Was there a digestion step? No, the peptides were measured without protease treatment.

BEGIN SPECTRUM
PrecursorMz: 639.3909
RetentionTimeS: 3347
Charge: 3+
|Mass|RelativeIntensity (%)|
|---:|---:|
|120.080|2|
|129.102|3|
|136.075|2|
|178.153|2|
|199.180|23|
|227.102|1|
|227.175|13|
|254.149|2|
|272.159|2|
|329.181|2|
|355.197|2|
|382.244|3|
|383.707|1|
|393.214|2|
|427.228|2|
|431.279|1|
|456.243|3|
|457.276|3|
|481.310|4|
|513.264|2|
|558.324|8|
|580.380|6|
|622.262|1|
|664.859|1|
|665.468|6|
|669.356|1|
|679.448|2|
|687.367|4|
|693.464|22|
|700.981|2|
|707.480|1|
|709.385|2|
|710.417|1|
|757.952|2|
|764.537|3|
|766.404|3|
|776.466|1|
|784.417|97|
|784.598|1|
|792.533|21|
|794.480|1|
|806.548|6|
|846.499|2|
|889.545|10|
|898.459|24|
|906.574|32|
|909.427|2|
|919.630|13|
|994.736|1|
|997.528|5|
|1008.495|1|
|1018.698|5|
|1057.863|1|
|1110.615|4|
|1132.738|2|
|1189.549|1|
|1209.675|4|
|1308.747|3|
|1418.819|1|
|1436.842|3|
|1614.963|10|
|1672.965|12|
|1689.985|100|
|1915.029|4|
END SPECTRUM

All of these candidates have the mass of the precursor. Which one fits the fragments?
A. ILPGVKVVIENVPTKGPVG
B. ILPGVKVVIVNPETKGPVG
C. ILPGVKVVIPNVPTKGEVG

B, which is ILPGVKVVIVNPETKGPVG.

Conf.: 0.99
Peak labels: 1689.985 is y(17), 784.417 is y(8), 898.459 is y(9), 199.180 is a(2), 919.630 is b(9), 227.175 is b(2), 1672.965 is y(17)-NH3, 558.324 is y(6), 580.380 is int. PGVKVV, 806.548 is b(8), 997.528 is y(10), 1018.698 is b(10), 687.367 is y(7), 1209.675 is y(12), 1110.615 is y(11), 481.310 is int. PGVKV, 382.244 is int. PGVK, 457.276 is y(5), 456.243 is int. PETK, 1436.842 is y(14), 766.404 is y(8)-H2O, 1308.747 is y(13), 329.181 is y(4), 1132.738 is b(11), 254.149 is y(3)-H2O, 513.264 is int. PETKG, 272.159 is y(3), 707.480 is b(7), 383.707 is y(8)-H2O++, 669.356 is y(7)-H2O, 1418.819 is y(14)-H2O, 227.102 is int. PE, 710.417 is y(14)-NH3++